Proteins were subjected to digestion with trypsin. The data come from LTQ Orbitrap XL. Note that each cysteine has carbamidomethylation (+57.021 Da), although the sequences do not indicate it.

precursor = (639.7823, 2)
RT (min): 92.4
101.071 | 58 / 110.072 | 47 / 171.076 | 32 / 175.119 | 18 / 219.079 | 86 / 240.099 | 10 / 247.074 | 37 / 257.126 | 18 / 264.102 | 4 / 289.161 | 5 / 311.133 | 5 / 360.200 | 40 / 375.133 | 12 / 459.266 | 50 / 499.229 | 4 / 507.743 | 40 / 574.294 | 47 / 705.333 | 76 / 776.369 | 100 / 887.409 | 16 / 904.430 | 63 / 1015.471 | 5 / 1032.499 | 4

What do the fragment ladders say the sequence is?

Precursor m/z = 639.7823, charge = 2+, neutral mass = 1277.550 Da.

For the y series, read from the C-terminus and start from water plus a proton (19.018):
y1 175.119: +156.101 = R
y2 289.161: +114.042 = N
y3 360.200: +71.039 = A
y4 459.266: +99.066 = V
y5 574.294: +115.028 = D
y6 705.333: +131.039 = M
y7 776.369: +71.036 = A
y8 904.430: +128.061 = Q
What is left from the last y ion to MH+: 374.13 = an unassigned stretch

b-ion ladder, read starting at the N-terminus, from a single proton (1.007):
b2 247.074: +246.067 = maybe D + M; order not shown
b3 375.133: +128.059 = Q

From these steps alone: <gap 246.067>QQAMDVANR.

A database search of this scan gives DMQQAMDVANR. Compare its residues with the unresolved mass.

246.067: DM, 246.067 by calculation
Total: 1277.549 Da calculated, 1277.550 Da from the precursor.

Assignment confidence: confident
Fragment ions: [(776.369, "y7"), (219.079, "a2"), (705.333, "y6"), (904.430, "y8"), (101.071, "imm. Q"), (459.266, "y4"), (574.294, "y5"), (360.200, "y3"), (507.743, "y9-H2O^2+"), (247.074, "b2"), (175.119, "y1"), (257.126, "internal-QQ"), (887.409, "y8-NH3"), (375.133, "b3"), (289.161, "y2")]